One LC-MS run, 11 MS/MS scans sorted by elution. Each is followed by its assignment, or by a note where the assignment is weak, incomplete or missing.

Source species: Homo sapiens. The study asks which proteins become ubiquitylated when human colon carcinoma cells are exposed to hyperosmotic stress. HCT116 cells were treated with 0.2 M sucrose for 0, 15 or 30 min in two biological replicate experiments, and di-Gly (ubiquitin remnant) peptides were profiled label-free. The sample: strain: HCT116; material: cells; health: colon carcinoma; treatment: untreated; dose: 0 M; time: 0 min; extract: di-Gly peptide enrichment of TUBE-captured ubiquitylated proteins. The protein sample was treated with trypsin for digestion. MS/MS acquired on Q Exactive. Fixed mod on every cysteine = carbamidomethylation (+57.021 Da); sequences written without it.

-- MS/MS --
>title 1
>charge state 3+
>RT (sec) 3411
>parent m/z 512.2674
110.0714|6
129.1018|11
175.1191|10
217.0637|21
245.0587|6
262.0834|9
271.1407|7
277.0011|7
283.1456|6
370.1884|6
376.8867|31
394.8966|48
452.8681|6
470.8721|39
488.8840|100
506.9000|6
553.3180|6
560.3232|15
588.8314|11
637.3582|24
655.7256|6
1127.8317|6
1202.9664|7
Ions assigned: y(1)+ +R (175.1191), y(5)+ (553.3180), y(10)++ (560.3232), y(11)++ +G (588.8314), y(12)++ +P (637.3582), b(2)+ +M(+15.99)N (262.0834), b(2)-NH3+ (245.0587), imm(H) (110.0714)
Best candidate: M(+15.99)NPGPGGK(+114.04)LGHALR 90%
Organism: Homo sapiens

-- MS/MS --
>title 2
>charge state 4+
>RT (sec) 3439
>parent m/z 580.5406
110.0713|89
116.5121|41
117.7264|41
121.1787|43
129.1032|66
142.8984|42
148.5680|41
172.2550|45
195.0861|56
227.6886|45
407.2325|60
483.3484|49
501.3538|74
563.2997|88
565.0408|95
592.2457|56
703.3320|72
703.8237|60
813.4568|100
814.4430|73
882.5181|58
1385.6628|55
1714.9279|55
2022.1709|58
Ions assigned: y(6)+ (813.4568), y(6)++ (407.2325), b(2)+ +HG (195.0861), b(6)+ (592.2457), b(13)++ (703.3320), imm(H) (110.0713)
Best candidate: HGANPDLRDEDGKTPLDK(+114.04)AR 60%

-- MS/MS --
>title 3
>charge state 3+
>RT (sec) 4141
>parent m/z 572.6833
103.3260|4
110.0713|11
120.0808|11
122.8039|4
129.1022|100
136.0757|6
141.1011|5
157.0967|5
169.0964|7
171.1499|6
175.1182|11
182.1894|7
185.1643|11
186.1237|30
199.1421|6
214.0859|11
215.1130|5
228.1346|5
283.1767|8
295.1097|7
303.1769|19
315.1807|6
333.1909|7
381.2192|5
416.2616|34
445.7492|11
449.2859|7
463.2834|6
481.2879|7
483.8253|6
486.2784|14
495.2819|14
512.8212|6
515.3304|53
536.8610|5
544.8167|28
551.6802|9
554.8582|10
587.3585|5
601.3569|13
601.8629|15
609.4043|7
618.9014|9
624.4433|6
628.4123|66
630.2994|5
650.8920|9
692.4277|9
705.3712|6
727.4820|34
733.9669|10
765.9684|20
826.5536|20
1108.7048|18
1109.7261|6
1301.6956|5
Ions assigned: y(1)+ +R (175.1182), y(3)+ +AG (303.1769), y(4)+ +L (416.2616), y(5)+ +V (515.3304), y(6)+ +L (628.4123), y(7)+ +V (727.4820), y(8)+ +V (826.5536), y(11)+ +PGK (1108.7048), y(11)++ (554.8582), y(12)++ +K (618.9014), y(13)++ +M(+15.99) (692.4277), y(14)++ +F (765.9684), b(2)+ +GK (186.1237), b(3)+ +F (333.1909), b(6)+ +M(+15.99)KP (705.3712), b(8)++ +GK (445.7492), b(9)++ +V (495.2819), b(10)++ +V (544.8167), b(11)++ +L (601.3569), b(12)++ +V (650.8920), y(2)-NH3+ (215.1130), y(14)-CH4SO++ (733.9669), b(2)-NH3+ (169.0964), b(3)-H2O+ (315.1807), b(9)-H2O++ (486.2784), internal VV-CO (171.1499), internal VV (199.1421), internal KPG (283.1767), internal FM(+15.99) (295.1097), imm(F) (120.0808), b(11)++ M+1 (601.8629)
Best candidate: GKFM(+15.99)KPGKVVLVLAGR 99%
Organism: Homo sapiens

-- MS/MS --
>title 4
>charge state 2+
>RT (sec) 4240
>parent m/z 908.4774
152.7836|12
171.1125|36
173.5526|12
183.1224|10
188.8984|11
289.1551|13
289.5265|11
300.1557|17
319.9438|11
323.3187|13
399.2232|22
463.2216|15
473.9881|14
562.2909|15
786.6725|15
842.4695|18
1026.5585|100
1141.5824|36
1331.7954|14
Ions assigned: y(6)+ (842.4695), y(8)+ +PS (1026.5585), y(9)+ +D (1141.5824), b(2)+ +VA (171.1125), b(4)+ +VE (399.2232), b(5)+ +Y (562.2909), internal AVE (300.1557), internal AVEY (463.2216)
Best candidate: VAVEYLDPSPEVQK(+114.04)K 85%; VAVEYLDPSPEVQKK(+114.04) 5%
Localization is not certain.
Organism: Homo sapiens

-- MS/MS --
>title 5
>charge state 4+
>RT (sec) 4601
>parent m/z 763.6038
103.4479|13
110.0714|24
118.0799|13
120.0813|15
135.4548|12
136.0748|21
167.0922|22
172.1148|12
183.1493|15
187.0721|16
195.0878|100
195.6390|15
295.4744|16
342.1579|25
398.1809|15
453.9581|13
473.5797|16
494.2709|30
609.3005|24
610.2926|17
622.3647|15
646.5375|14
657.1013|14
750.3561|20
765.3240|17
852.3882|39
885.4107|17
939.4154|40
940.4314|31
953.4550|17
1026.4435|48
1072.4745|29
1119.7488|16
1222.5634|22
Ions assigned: y(4)+ (494.2709), y(5)+ +D (609.3005), y(7)++ +GE (398.1809), y(8)+ +G (852.3882), y(9)+ +S (939.4154), y(10)+ +S (1026.4435), b(2)+ +GH (195.0878), b(3)+ +F (342.1579), a(2)+ (167.0922), internal GE (187.0721), imm(H) (110.0714), imm(F) (120.0813), imm(Y) (136.0748)
Best candidate: GHFGPINSVAFHPDGK(+114.04)SYSSGGEDGYVR 90%
Organism: Homo sapiens

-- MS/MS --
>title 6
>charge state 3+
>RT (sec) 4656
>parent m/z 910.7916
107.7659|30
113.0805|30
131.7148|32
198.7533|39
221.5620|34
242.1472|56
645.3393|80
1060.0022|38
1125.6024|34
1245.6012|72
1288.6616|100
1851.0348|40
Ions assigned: y(12)+ (1288.6616), y(19)++ (1060.0022), b(2)+ +IQ (242.1472)
Best candidate: IQAGEIGEMK(+114.04)DGVPEGAQLQGPVHR 60%

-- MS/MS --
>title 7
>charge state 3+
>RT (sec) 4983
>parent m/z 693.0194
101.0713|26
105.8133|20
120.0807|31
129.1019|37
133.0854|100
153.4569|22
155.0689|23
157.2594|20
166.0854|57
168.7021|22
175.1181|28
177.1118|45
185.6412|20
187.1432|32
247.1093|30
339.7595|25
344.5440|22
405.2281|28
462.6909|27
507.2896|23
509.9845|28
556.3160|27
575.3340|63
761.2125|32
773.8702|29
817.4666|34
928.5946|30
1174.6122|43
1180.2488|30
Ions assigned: y(1)+ +R (175.1181), y(3)+ +MV (405.2281), y(5)+ +GI (575.3340), y(6)+ +K(+114.04) (817.4666), y(9)+ +DEL (1174.6122), b(2)+ +VM(+15.99) (247.1093), imm(Q) (101.0713)
Best candidate: VM(+15.99)ETQAQVDELK(+114.04)GIMVR 90%
Organism: Homo sapiens

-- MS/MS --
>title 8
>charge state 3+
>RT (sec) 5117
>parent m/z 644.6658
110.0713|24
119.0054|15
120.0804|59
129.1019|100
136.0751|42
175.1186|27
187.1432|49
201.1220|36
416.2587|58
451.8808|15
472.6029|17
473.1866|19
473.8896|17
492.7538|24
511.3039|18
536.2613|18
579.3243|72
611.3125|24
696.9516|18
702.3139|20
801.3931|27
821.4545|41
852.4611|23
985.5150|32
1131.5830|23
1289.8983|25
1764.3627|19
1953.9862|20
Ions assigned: y(1)+ +R (175.1186), y(4)+ +GAI (416.2587), y(5)+ +Y (579.3243), y(6)+ +K(+114.04) (821.4545), y(7)++ +Y (492.7538), y(8)+ +F (1131.5830), b(6)+ (702.3139), b(7)+ +V (801.3931), internal DIED (473.1866), imm(F) (120.0804), imm(Y) (136.0751)
Best candidate: TKDIEDVFYK(+114.04)YGAIR 90%
Organism: Homo sapiens

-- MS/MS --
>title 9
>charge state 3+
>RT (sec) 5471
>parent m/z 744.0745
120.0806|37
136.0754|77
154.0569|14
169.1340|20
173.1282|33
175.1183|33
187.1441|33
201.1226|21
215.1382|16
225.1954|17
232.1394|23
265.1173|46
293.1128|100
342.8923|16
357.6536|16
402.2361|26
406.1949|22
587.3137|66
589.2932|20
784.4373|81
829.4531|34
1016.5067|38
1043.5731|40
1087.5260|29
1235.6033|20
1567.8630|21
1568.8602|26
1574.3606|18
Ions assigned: y(1)+ +R (175.1183), y(5)+ (587.3137), y(6)+ +K(+114.04) (829.4531), y(8)+ +TL (1043.5731), y(13)+ (1567.8630), y(13)++ (784.4373), b(2)+ +YE (293.1128), b(3)+ +I (406.1949), a(2)+ (265.1173), internal SL-CO (173.1282), internal TL-CO (187.1441), internal SL (201.1226), internal TL (215.1382), imm(Y) (136.0754), y(13)+ M+1 (1568.8602)
Best candidate: YEIASVPVSLQTLK(+114.04)PVTDR 90%
Organism: Homo sapiens

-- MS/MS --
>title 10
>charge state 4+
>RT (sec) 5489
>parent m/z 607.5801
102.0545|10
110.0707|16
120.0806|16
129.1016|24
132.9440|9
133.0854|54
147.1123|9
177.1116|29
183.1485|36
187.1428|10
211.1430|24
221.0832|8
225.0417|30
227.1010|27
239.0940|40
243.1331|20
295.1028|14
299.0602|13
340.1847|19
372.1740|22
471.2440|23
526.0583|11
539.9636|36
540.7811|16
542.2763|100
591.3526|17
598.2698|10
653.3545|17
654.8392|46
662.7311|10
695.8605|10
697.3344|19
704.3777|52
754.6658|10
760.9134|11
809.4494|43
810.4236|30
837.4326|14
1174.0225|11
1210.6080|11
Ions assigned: y(1)+ +K (147.1123), y(6)+ (837.4326), y(8)++ +DK (540.7811), y(10)++ +VE (654.8392), y(11)++ +V (704.3777), y(12)++ +L (760.9134), y(13)++ +P (809.4494), y(13)+++ (539.9636), b(2)+ +IE (243.1331), b(3)+ +E (372.1740), b(4)+ +V (471.2440), b(6)+ +PE (697.3344), b(7)+ +L (810.4236), y(1)-H2O+ (129.1016), y(11)-NH3++ (695.8605), internal PEL (340.1847), imm(E) (102.0545)
Best candidate: IEEVPELPLVVEDKVEGYK(+114.04)K 85%; IEEVPELPLVVEDK(+114.04)VEGYKK 10%
Localization is not certain.
Organism: Homo sapiens

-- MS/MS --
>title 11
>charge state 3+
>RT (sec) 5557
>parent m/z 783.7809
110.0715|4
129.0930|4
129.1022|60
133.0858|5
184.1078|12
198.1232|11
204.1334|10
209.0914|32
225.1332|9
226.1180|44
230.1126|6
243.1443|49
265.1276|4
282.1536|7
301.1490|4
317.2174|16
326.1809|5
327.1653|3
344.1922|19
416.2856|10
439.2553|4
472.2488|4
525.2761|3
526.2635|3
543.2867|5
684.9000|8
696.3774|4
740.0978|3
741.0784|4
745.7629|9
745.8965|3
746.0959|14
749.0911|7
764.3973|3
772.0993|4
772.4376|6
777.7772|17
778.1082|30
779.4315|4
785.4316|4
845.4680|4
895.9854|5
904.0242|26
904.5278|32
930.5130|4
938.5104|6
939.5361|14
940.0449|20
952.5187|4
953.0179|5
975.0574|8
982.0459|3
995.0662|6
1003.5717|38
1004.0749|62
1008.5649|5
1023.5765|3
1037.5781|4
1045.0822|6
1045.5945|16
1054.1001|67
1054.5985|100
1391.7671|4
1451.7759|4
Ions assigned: y(2)+ +GK (204.1334), y(3)+ +L (317.2174), y(4)+ +V (416.2856), y(12)++ (684.9000), y(16)++ (904.0242), y(17)++ +A (939.5361), y(18)++ +A (975.0574), y(19)++ +G (1003.5717), y(20)++ +T (1054.1001), y(21)+++ +K (745.7629), b(2)+ +NK (243.1443), b(3)+ +T (344.1922), b(5)+ +GA (472.2488), b(6)+ +A (543.2867), y(1)-H2O+ (129.1022), y(19)-NH3++ (995.0662), y(20)-H2O++ (1045.0822), b(2)-H2O+ (225.1332), b(2)-NH3+ (226.1180), b(3)-H2O+ (326.1809), b(3)-NH3+ (327.1653), b(6)-H2O+ (525.2761), b(6)-NH3+ (526.2635), precursor-H2O+++ (777.7772), precursor-NH3+++ (778.1082), internal TGA (230.1126), internal TGAA (301.1490), internal PIID (439.2553), y(21)+++ M+1 (746.0959), y(16)++ M+1 (904.5278), y(17)++ M+1 (940.0449), y(19)++ M+1 (1004.0749), y(20)++ M+1 (1054.5985)
Best candidate: NKTGAAPIIDVVRSGYYKVLGK 90%
Organism: Homo sapiens